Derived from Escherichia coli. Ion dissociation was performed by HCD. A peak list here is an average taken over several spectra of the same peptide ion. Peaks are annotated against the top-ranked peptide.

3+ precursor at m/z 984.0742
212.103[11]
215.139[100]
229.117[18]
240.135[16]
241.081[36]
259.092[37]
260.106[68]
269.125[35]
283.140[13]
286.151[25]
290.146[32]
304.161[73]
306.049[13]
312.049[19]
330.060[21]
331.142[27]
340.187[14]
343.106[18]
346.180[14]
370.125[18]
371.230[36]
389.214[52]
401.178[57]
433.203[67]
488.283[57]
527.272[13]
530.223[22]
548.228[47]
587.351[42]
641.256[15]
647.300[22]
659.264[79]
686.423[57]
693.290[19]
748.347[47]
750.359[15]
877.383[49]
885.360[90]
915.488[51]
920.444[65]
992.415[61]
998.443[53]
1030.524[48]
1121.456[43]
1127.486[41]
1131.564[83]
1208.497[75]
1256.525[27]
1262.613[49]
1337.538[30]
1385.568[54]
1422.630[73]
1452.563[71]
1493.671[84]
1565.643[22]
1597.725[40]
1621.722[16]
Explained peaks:
internal ID	229.117
internal EE-H2O	241.081
internal EE	259.092
b(2)-NH3	269.125
b(2)	286.151
y(2)	304.161
internal PEI	340.187
b(3)	401.178
y(3)	433.203
b(4)	530.223
y(4)	548.228
b(5)-H2O	641.256
y(5)	647.300
b(5)	659.264
b(11)^2+	693.290
y(6)	748.347
y(7)	877.383
b(7)	885.360
y(8)	992.415
b(8)	998.443
y(9)	1121.456
b(9)	1127.486
y(10)	1208.497
b(10)	1256.525
y(11)	1337.538
b(11)	1385.568
y(12)	1452.563
y(13)	1565.643
Top candidate: ERN[+0.9840]EEPEIEEEIDESEDETVDEER [secure]
Monoisotopic mass: 2949.2007 Da; Protein's organism: Escherichia coli